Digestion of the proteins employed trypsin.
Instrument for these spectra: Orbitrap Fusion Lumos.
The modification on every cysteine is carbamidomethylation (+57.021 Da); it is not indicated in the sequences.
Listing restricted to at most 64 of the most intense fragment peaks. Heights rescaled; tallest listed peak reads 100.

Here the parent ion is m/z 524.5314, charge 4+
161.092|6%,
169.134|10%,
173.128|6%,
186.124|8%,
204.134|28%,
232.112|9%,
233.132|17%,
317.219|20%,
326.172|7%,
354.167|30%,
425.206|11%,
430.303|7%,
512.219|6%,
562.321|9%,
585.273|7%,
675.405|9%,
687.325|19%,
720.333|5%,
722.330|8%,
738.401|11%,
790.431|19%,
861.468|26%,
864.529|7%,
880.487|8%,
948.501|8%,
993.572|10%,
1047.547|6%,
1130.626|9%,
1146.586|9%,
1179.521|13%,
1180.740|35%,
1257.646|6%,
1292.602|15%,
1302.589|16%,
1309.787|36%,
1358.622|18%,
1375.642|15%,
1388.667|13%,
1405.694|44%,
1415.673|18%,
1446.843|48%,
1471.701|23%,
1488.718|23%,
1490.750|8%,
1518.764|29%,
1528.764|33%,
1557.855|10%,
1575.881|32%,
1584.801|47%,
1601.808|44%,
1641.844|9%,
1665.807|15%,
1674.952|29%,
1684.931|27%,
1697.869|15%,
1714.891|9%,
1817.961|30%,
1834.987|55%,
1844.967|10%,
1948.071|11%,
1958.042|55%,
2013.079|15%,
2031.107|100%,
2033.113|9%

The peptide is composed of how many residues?
Length: 18 residues.

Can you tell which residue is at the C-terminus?
Lysine, symbol K.

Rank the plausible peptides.
M(ox)LCVEHEGVRPDILILGK
Posterior probability: 99%
Other contenders: n/a

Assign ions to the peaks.
204.134 y2 +GK, 317.219 y3 +L, 430.303 y4 +I, 1180.740 y11, 1309.787 y12 +E, 1446.843 y13 +H, 1575.881 y14 +E, 1674.952 y15 +V, 1834.987 y16 +C, 1948.071 y17 +L, 1665.807 b14, 186.124 y2-H2O, 1817.961 y16-NH3, 585.273 b5-CH4SO, 722.330 b6-CH4SO, 1375.642 b12-CH4SO, 1488.718 b13-CH4SO, 1601.808 b14-CH4SO, 1714.891 b15-CH4SO, 233.132 a2, 326.172 internal PDI

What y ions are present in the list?
y2, y3, y4, y11, y12, y13, y14, y15, y16 and y17.